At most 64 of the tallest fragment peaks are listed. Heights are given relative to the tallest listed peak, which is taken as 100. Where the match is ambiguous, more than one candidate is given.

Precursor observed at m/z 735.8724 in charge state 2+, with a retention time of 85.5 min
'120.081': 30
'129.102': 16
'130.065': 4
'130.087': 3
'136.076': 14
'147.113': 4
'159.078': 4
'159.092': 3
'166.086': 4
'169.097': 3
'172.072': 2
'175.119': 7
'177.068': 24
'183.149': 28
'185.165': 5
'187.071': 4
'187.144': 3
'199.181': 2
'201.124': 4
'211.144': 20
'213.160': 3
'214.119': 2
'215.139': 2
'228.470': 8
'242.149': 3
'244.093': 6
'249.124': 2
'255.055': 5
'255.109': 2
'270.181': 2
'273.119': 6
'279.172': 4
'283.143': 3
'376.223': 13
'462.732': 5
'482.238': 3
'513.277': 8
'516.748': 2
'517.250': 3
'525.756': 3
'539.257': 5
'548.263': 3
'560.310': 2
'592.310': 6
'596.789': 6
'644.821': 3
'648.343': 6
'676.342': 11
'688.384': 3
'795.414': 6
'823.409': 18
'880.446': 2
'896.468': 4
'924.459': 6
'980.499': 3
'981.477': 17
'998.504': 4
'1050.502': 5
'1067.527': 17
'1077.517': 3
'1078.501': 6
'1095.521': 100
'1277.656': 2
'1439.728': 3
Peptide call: DRLQYFTGNPLF
Certainty: 0.99
Theoretical neutral mass: 1469.7303 Da
Error: -0.0 ppm
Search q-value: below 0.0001
Precursor neutral mass: 1469.730 Da
Fragment matches:
'120.081': 30 <immonium F>
'129.102': 16 <?>
'130.065': 4 <?>
'130.087': 3 <?>
'136.076': 14 <immonium Y>
'147.113': 4 <?>
'159.078': 4 <internal TG>
'159.092': 3 <?>
'166.086': 4 <y1>
'169.097': 3 <?>
'172.072': 2 <internal GN>
'175.119': 7 <?>
'177.068': 24 <?>
'183.149': 28 <internal PL-CO>
'185.165': 5 <?>
'187.071': 4 <?>
'187.144': 3 <?>
'199.181': 2 <?>
'201.124': 4 <?>
'211.144': 20 <internal PL>
'213.160': 3 <?>
'214.119': 2 <?>
'215.139': 2 <?>
'228.470': 8 <?>
'242.149': 3 <internal LQ>
'244.093': 6 <?>
'249.124': 2 <internal FT>
'255.055': 5 <?>
'255.109': 2 <b2-NH3>
'270.181': 2 <?>
'273.119': 6 <internal TGN>
'279.172': 4 <y2>
'283.143': 3 <?>
'376.223': 13 <y3>
'462.732': 5 <b7++>
'482.238': 3 <b8-H2O++>
'513.277': 8 <b4>
'516.748': 2 <?>
'517.250': 3 <?>
'525.756': 3 <?>
'539.257': 5 <b9-H2O++>
'548.263': 3 <b9++>
'560.310': 2 <?>
'592.310': 6 <?>
'596.789': 6 <b10++>
'644.821': 3 <b11-NH3++>
'648.343': 6 <a5>
'676.342': 11 <b5>
'688.384': 3 <?>
'795.414': 6 <a6>
'823.409': 18 <b6>
'880.446': 2 <?>
'896.468': 4 <a7>
'924.459': 6 <b7>
'980.499': 3 <?>
'981.477': 17 <b8>
'998.504': 4 <?>
'1050.502': 5 <?>
'1067.527': 17 <a9>
'1077.517': 3 <b9-H2O>
'1078.501': 6 <b9-NH3>
'1095.521': 100 <b9>
'1277.656': 2 <?>
'1439.728': 3 <?>

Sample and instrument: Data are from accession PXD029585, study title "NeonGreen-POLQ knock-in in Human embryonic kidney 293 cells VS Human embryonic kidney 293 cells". Sample origin: Homo sapiens. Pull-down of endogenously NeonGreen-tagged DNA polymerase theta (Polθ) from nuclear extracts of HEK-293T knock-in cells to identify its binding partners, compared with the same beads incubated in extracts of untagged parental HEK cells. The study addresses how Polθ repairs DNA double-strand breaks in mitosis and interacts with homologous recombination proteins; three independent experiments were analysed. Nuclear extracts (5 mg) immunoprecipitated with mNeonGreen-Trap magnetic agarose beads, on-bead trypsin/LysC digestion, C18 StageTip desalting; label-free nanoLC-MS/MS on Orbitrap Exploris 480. Conditions of this sample: strain: HEK-293T; material: nuclear extract; extract: mNeonGreen-Trap immunoprecipitation. The peptides result from digestion with trypsin. The instrument was Orbitrap Exploris 480, and the fragmentation method was HCD.